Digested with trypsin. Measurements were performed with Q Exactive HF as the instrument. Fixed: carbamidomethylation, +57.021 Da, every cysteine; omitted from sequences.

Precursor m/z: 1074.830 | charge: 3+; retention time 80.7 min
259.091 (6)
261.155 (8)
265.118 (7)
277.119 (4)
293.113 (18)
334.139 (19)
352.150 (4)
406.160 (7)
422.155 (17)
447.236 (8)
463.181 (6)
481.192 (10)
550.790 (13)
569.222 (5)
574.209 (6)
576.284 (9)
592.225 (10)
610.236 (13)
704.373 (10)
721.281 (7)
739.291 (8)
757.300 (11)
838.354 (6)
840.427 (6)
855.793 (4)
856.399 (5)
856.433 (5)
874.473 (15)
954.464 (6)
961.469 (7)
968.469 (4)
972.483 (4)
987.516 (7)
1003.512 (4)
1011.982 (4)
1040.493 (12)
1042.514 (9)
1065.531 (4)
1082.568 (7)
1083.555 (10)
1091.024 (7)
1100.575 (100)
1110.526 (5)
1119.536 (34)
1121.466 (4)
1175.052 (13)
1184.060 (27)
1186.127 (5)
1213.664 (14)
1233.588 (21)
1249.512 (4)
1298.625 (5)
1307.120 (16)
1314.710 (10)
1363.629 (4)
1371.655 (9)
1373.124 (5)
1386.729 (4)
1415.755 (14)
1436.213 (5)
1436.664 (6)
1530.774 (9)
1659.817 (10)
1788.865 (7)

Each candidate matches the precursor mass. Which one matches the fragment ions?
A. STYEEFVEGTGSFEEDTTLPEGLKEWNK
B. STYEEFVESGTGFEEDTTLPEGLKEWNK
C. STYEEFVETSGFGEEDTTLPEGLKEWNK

A, i.e. STYEEFVEGTGSFEEDTTLPEGLKEWNK. Ion types: b and y; matched: 27 for A, 24 for B and 23 for C.

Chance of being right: 99%
Fragment assignments: y2 (261.155); y3 (447.236); y4 (576.284); y5 (704.373); y7 (874.473); y8 (1003.512); y9 (1100.575); y9 2+ (550.790); y10 (1213.664); y11 (1314.710); y12 (1415.755); y13 (1530.774); y14 (1659.817); y15 (1788.865); y16 2+ (968.469); y17 2+ (1011.982); y18 2+ (1040.493); y19 2+ (1091.024); y20 2+ (1119.536); y21 2+ (1184.060); y22 2+ (1233.588); y23 2+ (1307.120); y24 2+ (1371.655); b3 (352.150); b4 (481.192); b5 (610.236); b6 (757.300); y9-H2O (1082.568); y9-NH3 (1083.555); y20-H2O 2+ (1110.526); y21-H2O 2+ (1175.052); y23-NH3 2+ (1298.625); b3-H2O (334.139); b4-H2O (463.181); b5-H2O (592.225); b6-H2O (739.291); b7-H2O (838.354); internal-EE (259.091); internal-TY (265.118); internal-EF (277.119); internal-YE (293.113); internal-EEF (406.160); internal-YEE (422.155); internal-YEEF (569.222)